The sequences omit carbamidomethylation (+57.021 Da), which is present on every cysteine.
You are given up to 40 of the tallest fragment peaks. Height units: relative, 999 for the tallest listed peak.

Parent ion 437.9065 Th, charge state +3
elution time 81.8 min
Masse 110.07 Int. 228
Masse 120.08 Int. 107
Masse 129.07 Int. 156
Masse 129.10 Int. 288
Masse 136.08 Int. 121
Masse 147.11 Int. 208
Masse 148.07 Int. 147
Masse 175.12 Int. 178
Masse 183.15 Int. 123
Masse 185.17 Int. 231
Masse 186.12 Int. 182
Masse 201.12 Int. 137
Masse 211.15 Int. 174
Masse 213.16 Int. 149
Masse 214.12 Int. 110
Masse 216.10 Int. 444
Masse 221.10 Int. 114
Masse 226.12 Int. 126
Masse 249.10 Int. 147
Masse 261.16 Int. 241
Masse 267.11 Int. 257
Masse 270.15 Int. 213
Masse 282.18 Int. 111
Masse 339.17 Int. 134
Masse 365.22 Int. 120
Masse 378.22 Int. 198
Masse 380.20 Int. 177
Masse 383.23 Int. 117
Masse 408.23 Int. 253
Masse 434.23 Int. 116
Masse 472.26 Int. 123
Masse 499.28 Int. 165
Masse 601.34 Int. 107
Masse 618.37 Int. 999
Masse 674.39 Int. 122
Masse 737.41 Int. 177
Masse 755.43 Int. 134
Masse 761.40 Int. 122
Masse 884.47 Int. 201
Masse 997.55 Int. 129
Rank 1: TNVIEHPLFNK - 0.99
Modifications: none
Elemental formula: C60H94N16O17
Theoretical neutral mass: 1310.6983 Da
Matched intensity: 73%
Bond coverage: 8 of 10
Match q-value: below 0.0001
Protein match: Eukaryotic translation initiation factor 3 subunit B (eif-3.B, Q9XWI6)
Location: 552-562
Taxon: Caenorhabditis elegans
Precursor neutral mass: 1310.698 Da
Order not shown by the fragments: T1-N2, P7-L8
Ions assigned:
Masse 110.07 Int. 228 <immonium H>
Masse 120.08 Int. 107 <immonium F>
Masse 129.07 Int. 156 <unassigned>
Masse 129.10 Int. 288 <y_1-H2O+>
Masse 136.08 Int. 121 <unassigned>
Masse 147.11 Int. 208 <y_1+>
Masse 148.07 Int. 147 <unassigned>
Masse 175.12 Int. 178 <unassigned>
Masse 183.15 Int. 123 <internal-PL-CO>
Masse 185.17 Int. 231 <internal-VI-CO>
Masse 186.12 Int. 182 <internal-NV-CO>
Masse 201.12 Int. 137 <unassigned>
Masse 211.15 Int. 174 <internal-PL>
Masse 213.16 Int. 149 <internal-VI>
Masse 214.12 Int. 110 <internal-NV>
Masse 216.10 Int. 444 <b_2+>
Masse 221.10 Int. 114 <unassigned>
Masse 226.12 Int. 126 <unassigned>
Masse 249.10 Int. 147 <internal-EH-H2O>
Masse 261.16 Int. 241 <y_2+>
Masse 267.11 Int. 257 <internal-EH>
Masse 270.15 Int. 213 <unassigned>
Masse 282.18 Int. 111 <unassigned>
Masse 339.17 Int. 134 <b_6-NH3++>
Masse 365.22 Int. 120 <unassigned>
Masse 378.22 Int. 198 <y_6++>
Masse 380.20 Int. 177 <internal-IEH>
Masse 383.23 Int. 117 <unassigned>
Masse 408.23 Int. 253 <y_3+>
Masse 434.23 Int. 116 <unassigned>
Masse 472.26 Int. 123 <internal-PLFN>
Masse 499.28 Int. 165 <y_8++>
Masse 601.34 Int. 107 <y_5-NH3+>
Masse 618.37 Int. 999 <y_5+>
Masse 674.39 Int. 122 <unassigned>
Masse 737.41 Int. 177 <unassigned>
Masse 755.43 Int. 134 <y_6+>
Masse 761.40 Int. 122 <unassigned>
Masse 884.47 Int. 201 <y_7+>
Masse 997.55 Int. 129 <y_8+>

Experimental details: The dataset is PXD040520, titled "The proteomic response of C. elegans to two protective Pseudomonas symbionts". Organism(s): Caenorhabditis elegans. Sample conditions: material: whole body; genotype: wild type; treatment: Pseudomonas lurida MYb11; time: 12 h post L4 (young adult); medium: peptone-free medium plates. The proteins underwent trypsin digestion. Fragmentation was carried out by HCD, with Orbitrap Fusion Lumos as the instrument.